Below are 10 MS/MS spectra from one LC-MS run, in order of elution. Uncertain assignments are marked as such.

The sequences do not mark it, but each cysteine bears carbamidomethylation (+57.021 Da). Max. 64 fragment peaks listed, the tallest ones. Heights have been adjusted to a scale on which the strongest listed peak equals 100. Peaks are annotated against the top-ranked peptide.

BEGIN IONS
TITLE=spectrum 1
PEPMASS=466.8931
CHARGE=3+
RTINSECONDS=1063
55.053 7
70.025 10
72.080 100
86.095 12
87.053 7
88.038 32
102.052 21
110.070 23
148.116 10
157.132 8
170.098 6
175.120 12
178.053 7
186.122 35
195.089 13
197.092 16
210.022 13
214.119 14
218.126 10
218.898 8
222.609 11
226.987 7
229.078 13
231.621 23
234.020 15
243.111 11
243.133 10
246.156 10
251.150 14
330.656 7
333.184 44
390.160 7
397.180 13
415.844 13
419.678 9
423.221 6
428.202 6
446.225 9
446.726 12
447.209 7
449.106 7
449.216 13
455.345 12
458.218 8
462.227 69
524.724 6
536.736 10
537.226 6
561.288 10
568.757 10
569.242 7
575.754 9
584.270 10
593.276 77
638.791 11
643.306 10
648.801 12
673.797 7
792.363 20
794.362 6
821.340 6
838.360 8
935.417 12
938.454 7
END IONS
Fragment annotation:
* 175.120 = y1
* 246.156 = y2
* 333.184 = y3
* 462.227 = y4
* 231.621 = y4++
* 561.288 = y5
* 935.417 = y9
* 536.736 = y10++
* 593.276 = y11++
* 214.119 = b2
* 838.360 = b8
* 584.270 = y11-H2O++
* 197.092 = b2-NH3
* 821.340 = b8-NH3
* 568.757 = b11-NH3++
* 186.122 = a2
* 195.089 = int. HG
* 251.150 = int. IH
* 72.080 = imm. V
* 86.095 = imm. L/I
* 88.038 = imm. D
* 110.070 = imm. H
Possible peptides:
#1 NVIHGSDS[Formyl]VESAR - 45%
#2 NVIHGS[Formyl]DSVESAR - 40%
The peaks do not settle the modification site.
Source protein: Nucleoside diphosphate kinase (L484_001634, W9SL33) | Protein positions: 112-124 | Precursor neutral mass: 1397.657 Da

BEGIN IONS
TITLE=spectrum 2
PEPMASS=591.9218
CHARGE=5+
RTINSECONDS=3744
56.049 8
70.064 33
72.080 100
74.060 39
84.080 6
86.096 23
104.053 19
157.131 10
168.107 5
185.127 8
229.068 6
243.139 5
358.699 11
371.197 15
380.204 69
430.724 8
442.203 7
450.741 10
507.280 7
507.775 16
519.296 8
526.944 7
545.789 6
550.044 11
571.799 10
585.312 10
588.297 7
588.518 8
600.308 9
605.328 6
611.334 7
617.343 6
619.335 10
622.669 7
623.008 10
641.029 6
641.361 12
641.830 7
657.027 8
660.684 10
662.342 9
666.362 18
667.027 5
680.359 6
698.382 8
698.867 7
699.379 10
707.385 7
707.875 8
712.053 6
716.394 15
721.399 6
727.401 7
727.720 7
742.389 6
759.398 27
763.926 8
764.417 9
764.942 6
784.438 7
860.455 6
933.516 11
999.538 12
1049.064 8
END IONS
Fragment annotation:
* 605.328 = y5
* 662.342 = y6
* 759.398 = y7
* 380.204 = y7++
* 860.455 = y8
* 430.724 = y8++
* 545.789 = y10++
* 185.127 = b2
* 450.741 = b8++
* 507.280 = b9++
* 571.799 = b10++
* 600.308 = b11++
* 707.385 = b13++
* 763.926 = b14++
* 933.516 = b17++
* 622.669 = b17+++
* 666.362 = b18+++
* 699.379 = b19+++
* 784.438 = b22+++
* 588.297 = y5-NH3
* 371.197 = y7-H2O++
* 641.830 = b12-H2O++
* 698.382 = b13-H2O++
* 698.867 = b13-NH3++
* 157.131 = a2
* 588.518 = p-NH3^5
* 70.064 = imm. P
* 72.080 = imm. V
* 74.060 = imm. T
* 84.080 = imm. K-NH3
* 86.096 = imm. L/I
* 104.053 = imm. M
* 623.008 = b17+++ 13C
Possible peptides:
#1 ALNDHHVLLEGTLLKPNMVTPGSEAKK[Carbamyl] - 65%
#2 ALNDHHVLLEGTLLKPNMVTPGSEAK[Carbamyl]K - 25%
The peaks do not settle the modification site.
Source protein: Fructose-bisphosphate aldolase (L484_013807, W9R450) | Protein positions: 211-237 | Precursor neutral mass: 2954.573 Da

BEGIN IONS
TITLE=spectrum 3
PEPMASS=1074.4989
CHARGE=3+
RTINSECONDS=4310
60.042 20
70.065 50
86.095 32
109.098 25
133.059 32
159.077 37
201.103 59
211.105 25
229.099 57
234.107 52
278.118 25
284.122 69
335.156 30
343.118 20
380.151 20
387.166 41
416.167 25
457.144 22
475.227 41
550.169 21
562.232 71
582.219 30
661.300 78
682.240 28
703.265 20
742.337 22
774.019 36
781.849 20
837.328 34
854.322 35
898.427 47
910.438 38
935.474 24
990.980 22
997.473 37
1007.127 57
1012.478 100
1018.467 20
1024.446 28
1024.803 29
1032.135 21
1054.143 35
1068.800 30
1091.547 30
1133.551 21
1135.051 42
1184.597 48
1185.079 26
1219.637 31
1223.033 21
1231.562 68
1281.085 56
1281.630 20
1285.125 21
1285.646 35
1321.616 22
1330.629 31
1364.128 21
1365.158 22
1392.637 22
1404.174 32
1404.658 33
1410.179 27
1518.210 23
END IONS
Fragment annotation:
* 133.059 = y1
* 234.107 = y2
* 335.156 = y3
* 582.219 = y5
* 854.322 = y8
* 1231.562 = y22++
* 1281.085 = y23++
* 1330.629 = y24++
* 1404.174 = y25++
* 1518.210 = y27++
* 284.122 = b3
* 562.232 = b5
* 661.300 = b6
* 1135.051 = b20++
* 1184.597 = b21++
* 1285.125 = b23++
* 1223.033 = y22-NH3++
* 1321.616 = y24-H2O++
* 1012.478 = b10-H2O
* 898.427 = b16-H2O++
* 159.077 = a2
* 201.103 = int. PM-CO
* 229.099 = int. PM
* 70.065 = imm. P
* 86.095 = imm. L/I
Possible peptides:
#1 DAPMFVVGVNEHEYKPELNVVSNASCTTN - 90%
Matched intensity: 52% | Bond coverage: 13 of 28 | Source protein: Glyceraldehyde-3-phosphate dehydrogenase (L484_006912, W9SF99) | Protein positions: 141-169 | Precursor neutral mass: 3220.475 Da | Cleavage: one end was not made by the enzyme | Order not fixed by the main ion series: D1-A2, G8-V20, S22-N23, S25-C26

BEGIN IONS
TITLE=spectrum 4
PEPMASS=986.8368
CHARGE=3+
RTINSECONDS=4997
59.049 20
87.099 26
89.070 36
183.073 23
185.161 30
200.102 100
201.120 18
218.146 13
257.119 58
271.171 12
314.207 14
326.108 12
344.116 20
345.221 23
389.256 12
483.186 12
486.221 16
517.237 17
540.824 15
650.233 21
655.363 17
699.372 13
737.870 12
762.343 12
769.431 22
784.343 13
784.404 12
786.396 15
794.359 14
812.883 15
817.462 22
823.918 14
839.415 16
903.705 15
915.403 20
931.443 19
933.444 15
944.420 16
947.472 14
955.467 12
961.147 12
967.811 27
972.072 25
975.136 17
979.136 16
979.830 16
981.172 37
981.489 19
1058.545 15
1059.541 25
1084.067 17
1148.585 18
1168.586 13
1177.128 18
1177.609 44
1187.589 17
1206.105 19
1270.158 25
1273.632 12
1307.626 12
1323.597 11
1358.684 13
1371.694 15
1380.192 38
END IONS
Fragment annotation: no ion series assigned
Possible peptides: unidentified
Precursor neutral mass: 2957.489 Da

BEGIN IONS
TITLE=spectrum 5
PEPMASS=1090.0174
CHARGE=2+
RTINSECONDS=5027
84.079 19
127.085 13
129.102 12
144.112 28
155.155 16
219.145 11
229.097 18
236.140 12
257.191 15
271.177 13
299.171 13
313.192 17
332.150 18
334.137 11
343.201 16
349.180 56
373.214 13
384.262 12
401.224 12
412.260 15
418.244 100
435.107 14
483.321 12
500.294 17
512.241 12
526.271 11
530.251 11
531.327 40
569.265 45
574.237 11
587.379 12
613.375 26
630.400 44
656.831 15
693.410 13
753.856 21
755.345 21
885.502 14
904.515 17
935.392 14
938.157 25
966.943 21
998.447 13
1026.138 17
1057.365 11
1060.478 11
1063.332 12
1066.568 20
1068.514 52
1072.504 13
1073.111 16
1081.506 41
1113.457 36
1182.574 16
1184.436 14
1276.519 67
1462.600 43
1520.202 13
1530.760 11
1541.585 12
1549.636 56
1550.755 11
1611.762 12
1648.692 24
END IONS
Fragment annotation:
* 349.180 = y3
* 512.241 = y4
* 569.265 = y5
* 755.345 = y6
* 1113.457 = y9
* 1276.519 = y10
* 1462.600 = y11
* 1549.636 = y12
* 1648.692 = y13
* 966.943 = y15++
* 418.244 = b3
* 531.327 = b4
* 630.400 = b5
* 1066.568 = b8
* 613.375 = b5-NH3
* 885.502 = b7-H2O
* 219.145 = a2
* 1081.506 = p-NH3++
* 271.177 = int. VK[Carbamyl]
* 384.262 = int. VK[Carbamyl]L
Possible peptides:
#1 FVK[Carbamyl]LVSWYDNEWGYSSR - 90%
Matched intensity: 51% | Bond coverage: 11 of 16 | Precursor neutral mass: 2178.020 Da | Order not fixed by the main ion series: F1-V2, D9-E11, S15-R17

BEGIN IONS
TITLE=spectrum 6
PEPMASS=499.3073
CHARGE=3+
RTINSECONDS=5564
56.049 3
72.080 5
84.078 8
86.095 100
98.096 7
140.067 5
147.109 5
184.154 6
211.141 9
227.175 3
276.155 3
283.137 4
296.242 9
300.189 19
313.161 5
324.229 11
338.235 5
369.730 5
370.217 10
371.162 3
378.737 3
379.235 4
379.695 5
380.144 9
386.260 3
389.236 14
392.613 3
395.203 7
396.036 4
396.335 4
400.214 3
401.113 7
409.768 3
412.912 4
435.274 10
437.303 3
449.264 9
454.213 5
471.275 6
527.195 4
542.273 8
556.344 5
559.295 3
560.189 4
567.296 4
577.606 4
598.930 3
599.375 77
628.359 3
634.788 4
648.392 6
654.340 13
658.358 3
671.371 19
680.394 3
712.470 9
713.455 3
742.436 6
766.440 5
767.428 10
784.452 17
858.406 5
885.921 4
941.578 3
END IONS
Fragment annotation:
* 276.155 = y2
* 389.236 = y3
* 599.375 = y5
* 300.189 = y5++
* 648.392 = y11++
* 556.344 = b5
* 671.371 = b6
* 784.452 = b7
* 654.340 = b6-NH3
* 766.440 = b7-H2O
* 767.428 = b7-NH3
* 227.175 = int. II
* 324.229 = int. IIP
* 86.095 = imm. L/I
Possible peptides:
#1 ISAIK[Carbamyl]DIIPLLEK - 45%
#2 [Carbamyl]-ISAIKDIIPLLEK - 35%
The peaks do not settle the modification site.
Precursor neutral mass: 1494.900 Da

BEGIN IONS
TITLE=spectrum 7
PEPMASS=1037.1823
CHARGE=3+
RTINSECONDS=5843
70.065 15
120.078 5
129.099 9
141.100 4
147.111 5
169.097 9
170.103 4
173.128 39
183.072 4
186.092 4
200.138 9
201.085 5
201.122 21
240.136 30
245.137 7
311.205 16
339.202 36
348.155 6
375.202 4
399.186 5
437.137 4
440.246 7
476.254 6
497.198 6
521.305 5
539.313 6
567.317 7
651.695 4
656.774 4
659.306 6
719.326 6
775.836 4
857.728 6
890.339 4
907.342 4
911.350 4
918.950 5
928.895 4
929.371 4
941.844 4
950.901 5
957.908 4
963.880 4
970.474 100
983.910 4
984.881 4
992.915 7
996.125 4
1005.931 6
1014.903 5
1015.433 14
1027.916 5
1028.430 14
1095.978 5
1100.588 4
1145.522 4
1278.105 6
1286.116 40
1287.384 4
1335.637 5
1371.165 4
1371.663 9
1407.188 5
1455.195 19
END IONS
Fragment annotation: no ion series assigned
Possible peptides: no confident match
Precursor neutral mass: 3108.525 Da

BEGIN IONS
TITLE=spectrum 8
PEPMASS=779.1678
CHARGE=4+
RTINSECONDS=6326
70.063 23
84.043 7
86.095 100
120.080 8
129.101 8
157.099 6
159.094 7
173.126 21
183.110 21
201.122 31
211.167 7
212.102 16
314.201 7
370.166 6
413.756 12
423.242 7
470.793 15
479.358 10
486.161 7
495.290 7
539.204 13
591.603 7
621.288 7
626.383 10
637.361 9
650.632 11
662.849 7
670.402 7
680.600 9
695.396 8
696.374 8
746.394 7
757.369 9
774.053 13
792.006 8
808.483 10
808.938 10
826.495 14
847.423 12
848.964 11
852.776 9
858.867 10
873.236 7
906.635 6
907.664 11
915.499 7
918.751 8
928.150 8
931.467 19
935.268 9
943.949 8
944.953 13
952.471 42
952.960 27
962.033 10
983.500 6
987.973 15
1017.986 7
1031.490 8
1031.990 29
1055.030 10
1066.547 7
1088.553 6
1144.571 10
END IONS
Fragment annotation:
* 952.471 = y16++
* 987.973 = y17++
* 1031.490 = y18++
* 1144.571 = y20++
* 201.122 = b2
* 314.201 = b3
* 826.495 = b8
* 129.101 = y1-H2O
* 943.949 = y16-NH3++
* 183.110 = b2-H2O
* 808.483 = b8-H2O
* 173.126 = a2
* 370.166 = int. SAPN
* 539.204 = int. PNPDD
* 70.063 = imm. P
* 84.043 = imm. E-H2O
* 86.095 = imm. L/I
Possible peptides:
#1 TVLLSIQALLSAPNPDDPLSENIAK[Carbamyl]HWK - 20%
#2 TVLLSIQALLSAPNPDDPLSENIAKHWK[Carbamyl] - 10%
The peaks do not settle the modification site.
Precursor neutral mass: 3112.642 Da

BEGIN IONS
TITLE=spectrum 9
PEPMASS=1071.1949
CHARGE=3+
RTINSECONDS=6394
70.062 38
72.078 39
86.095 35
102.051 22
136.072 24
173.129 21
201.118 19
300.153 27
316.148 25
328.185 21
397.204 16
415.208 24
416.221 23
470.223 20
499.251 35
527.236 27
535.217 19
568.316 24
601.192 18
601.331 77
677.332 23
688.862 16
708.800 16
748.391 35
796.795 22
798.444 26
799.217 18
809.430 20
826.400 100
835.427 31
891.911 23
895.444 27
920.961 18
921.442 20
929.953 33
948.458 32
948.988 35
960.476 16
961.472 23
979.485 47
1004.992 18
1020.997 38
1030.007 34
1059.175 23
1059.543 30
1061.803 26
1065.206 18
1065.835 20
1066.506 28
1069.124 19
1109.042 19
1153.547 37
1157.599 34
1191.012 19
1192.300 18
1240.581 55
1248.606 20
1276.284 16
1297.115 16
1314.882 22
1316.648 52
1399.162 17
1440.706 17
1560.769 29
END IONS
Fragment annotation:
* 601.331 = y5
* 748.391 = y6
* 835.427 = y7
* 979.485 = y9
* 1066.506 = y10
* 1153.547 = y11
* 1240.581 = y12
* 677.332 = y13++
* 1440.706 = y14
* 826.400 = y16++
* 948.458 = y18++
* 1004.992 = y19++
* 1248.606 = y23++
* 1399.162 = y25++
* 316.148 = b3
* 1316.648 = b11
* 1560.769 = b13
* 929.953 = b16++
* 1030.007 = b18++
* 961.472 = y9-H2O
* 397.204 = b4-H2O
* 920.961 = b16-H2O++
* 921.442 = b16-NH3++
* 1020.997 = b18-H2O++
* 1297.115 = b24-H2O++
* 173.129 = a2
* 1065.206 = p-H2O+++
* 328.185 = int. LDV
* 499.251 = int. PNSLS
* 70.062 = imm. P
* 72.078 = imm. V
* 86.095 = imm. L/I
Possible peptides:
#1 SLDVWDPFKDIPFPNSLSSSGSSFPELSR - 99%
Matched intensity: 60% | Bond coverage: 15 of 28 | Source protein: SHSP domain-containing protein (L484_006034, W9QP55) | Protein positions: 20-48 | Precursor neutral mass: 3210.563 Da | Cleavage: one end was not made by the enzyme | Order not fixed by the main ion series: S1-D3, W5-D6, P7-D10, P12-F13, P14-N15, G21-S22, P25-R29

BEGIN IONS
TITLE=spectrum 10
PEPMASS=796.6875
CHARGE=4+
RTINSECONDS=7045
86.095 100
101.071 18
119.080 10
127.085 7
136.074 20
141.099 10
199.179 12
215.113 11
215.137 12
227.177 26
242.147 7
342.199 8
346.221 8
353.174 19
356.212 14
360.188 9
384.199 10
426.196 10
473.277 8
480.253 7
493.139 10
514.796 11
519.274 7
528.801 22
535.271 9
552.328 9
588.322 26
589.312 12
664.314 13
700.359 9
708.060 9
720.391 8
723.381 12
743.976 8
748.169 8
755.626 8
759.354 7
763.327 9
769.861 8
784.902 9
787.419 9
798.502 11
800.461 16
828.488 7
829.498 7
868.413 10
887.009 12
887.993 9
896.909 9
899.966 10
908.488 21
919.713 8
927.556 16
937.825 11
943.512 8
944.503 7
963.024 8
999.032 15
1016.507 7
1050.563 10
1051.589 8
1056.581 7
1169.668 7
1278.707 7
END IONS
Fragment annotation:
* 346.221 = y2
* 588.322 = y4
* 800.461 = y6
* 1050.563 = y8
* 908.488 = y16++
* 943.512 = y25+++
* 227.177 = b2
* 356.212 = b3
* 828.488 = b7
* 927.556 = b8
* 1056.581 = b9
* 1169.668 = b10
* 899.966 = y16-NH3++
* 999.032 = y18-H2O++
* 199.179 = a2
* 342.199 = int. LVE
* 360.188 = int. PVY
* 426.196 = int. QAPE
* 473.277 = int. PVYL
* 86.095 = imm. L/I
* 101.071 = imm. Q
* 136.074 = imm. Y
* 829.498 = b7 13C
Possible peptides:
#1 LLEPVYLVEIQAPEQALGGIYSVLNQK[Carbamyl]R - 40%
Precursor neutral mass: 3182.721 Da

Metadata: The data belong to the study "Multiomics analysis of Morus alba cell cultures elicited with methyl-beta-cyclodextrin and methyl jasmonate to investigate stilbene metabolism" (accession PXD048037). Sample origin: Morus alba. Morus alba cell suspension cultures were elicited with methyl-beta-cyclodextrin plus methyl jasmonate to study stilbene biosynthesis. Elicited and control cultures were sampled over a time course, and label-free proteomics was run at 24, 48 and 72 hours alongside RNA-seq used to reannotate the genome. Conditions of this sample: material: suspension culture cells; extract: total protein, phenol extraction, tryptic digest. Digestion was done with trypsin. Spectra were acquired by CID fragmentation; the instrument was 6550 iFunnel Q-TOF LC/MS.